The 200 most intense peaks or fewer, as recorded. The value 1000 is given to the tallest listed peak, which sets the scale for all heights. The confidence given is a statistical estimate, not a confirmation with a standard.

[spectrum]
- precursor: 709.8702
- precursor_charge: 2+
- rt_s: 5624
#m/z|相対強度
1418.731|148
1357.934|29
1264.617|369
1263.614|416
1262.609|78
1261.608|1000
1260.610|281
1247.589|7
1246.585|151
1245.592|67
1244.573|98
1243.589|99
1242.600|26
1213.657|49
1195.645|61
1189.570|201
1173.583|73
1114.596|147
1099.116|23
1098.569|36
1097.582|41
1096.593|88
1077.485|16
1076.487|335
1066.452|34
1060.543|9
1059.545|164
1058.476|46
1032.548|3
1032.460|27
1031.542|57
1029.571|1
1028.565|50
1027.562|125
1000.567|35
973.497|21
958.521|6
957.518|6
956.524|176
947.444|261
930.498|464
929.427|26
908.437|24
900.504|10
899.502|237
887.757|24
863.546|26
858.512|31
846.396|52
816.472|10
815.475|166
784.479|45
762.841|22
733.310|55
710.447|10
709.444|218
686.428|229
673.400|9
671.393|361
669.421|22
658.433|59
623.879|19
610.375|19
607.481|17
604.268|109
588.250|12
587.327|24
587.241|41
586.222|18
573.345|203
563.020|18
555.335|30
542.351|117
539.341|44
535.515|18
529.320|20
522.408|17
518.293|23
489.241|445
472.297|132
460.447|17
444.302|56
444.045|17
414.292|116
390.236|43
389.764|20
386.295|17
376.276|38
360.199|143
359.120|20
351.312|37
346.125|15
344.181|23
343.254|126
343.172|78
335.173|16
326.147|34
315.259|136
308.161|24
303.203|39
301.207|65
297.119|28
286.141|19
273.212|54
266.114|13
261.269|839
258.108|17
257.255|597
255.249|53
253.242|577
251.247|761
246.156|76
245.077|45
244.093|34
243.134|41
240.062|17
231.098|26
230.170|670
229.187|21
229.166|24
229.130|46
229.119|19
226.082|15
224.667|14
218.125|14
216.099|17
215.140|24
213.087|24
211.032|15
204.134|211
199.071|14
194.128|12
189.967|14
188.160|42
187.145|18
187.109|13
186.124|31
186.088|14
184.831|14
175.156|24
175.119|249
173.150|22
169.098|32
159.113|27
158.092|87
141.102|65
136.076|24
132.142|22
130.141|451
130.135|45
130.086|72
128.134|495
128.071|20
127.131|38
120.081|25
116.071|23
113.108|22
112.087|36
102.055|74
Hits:
1. (+229.16)-IETLEDENAR 99%
Mods: a TMT 6/10/11-plex tag on the N-terminus; Theoretical neutral mass: 1417.7252 Da; Precursor mass error: +0.5 ppm; Share of listed intensity explained: 38%; Backbone bonds with an ion: 9 of 9; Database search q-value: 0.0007; Observed mass: 1417.726 Da
Peak labels: y1 at 175.119 | y2 at 246.156 | y3 at 360.199 | y4 at 489.241 | y5 at 604.268 | y6 at 733.310 | y7 at 846.396 | y8 at 947.444 | y9 at 1076.487 | b1 at 343.254 | b2 at 472.297 | b3 at 573.345 | b4 at 686.428 | b5 at 815.475 | b6 at 930.498 | b7 at 1059.545 | b8 at 1173.583 | y1-17 at 158.092 | y2-17 at 229.130 | y3-17 at 343.172 | y5-17 at 587.241 | y8-18 at 929.427 | y9-18 at 1058.476 | b3-18 at 555.335 | a1 at 315.259 | a2 at 444.302 | a4 at 658.433 | a7 at 1031.542 | p at 1418.731 | int. ETL at 344.181 | int. DEN at 359.120 | imm(E) at 102.055 | imm(R-17) at 112.087 | intact tag at 230.170 | reporter at 127.131 | reporter at 128.134 | reporter at 130.135 | reporter at 130.141 | y5-17 13C at 588.250 | b5 13C at 816.472 | a7 13C at 1032.548 | b7 13C at 1060.543 | y9 13C at 1077.485

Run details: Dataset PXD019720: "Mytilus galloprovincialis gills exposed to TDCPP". Material from Mytilus galloprovincialis was analysed. Sample conditions: run type: fraction series; material: gills; mixed conditions: control, solvent control (acetone) and TDCPP 10 µg/L at 7 and 28 days; extract: high pH reversed-phase peptide fraction; fraction: fraction 1. Digest: trypsin. Instrument of acquisition: LTQ Orbitrap Elite.